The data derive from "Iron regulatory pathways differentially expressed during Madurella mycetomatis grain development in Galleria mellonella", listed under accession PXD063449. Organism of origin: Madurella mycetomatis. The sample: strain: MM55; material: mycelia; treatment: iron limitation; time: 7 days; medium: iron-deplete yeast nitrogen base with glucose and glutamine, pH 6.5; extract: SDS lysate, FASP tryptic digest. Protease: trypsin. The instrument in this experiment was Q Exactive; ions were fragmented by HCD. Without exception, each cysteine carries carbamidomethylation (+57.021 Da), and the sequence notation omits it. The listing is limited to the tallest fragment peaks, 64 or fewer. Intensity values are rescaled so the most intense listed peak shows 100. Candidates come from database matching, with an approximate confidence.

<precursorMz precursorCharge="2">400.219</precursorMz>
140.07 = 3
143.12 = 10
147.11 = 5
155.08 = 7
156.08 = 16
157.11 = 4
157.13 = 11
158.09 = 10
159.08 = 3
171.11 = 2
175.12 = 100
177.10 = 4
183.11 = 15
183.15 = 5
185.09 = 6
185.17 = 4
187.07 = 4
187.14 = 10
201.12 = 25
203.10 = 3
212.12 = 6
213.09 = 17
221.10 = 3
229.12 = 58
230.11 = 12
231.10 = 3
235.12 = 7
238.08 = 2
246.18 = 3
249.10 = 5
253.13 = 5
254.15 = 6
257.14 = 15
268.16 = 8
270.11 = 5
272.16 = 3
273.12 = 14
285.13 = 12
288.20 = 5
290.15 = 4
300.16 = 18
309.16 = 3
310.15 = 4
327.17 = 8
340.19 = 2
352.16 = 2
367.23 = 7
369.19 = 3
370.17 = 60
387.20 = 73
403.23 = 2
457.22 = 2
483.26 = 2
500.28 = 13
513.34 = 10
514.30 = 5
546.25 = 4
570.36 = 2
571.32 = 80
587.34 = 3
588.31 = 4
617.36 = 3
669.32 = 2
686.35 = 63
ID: IDAIPDR [very strong]
Mods: none | Molecular formula: C34H58N10O12 | Share of listed intensity explained: 68% | Bonds covered: 6 of 6 | Protein's organism: Madurella mycetomatis | Order taken from the database: none
Annotation: 157.11 (y1-H2O), 158.09 (y1-NH3), 159.08 (DA-CO internal), 175.12 (y1), 185.09 (PD-CO internal), 187.07 (DA internal), 201.12 (a2), 213.09 (PD internal), 229.12 (b2), 273.12 (y2-NH3), 290.15 (y2), 300.16 (b3), 369.19 (y3-H2O), 370.17 (y3-NH3), 387.20 (y3), 483.26 (y4-NH3), 500.28 (y4), 571.32 (y5), 669.32 (y6-NH3), 686.35 (y6)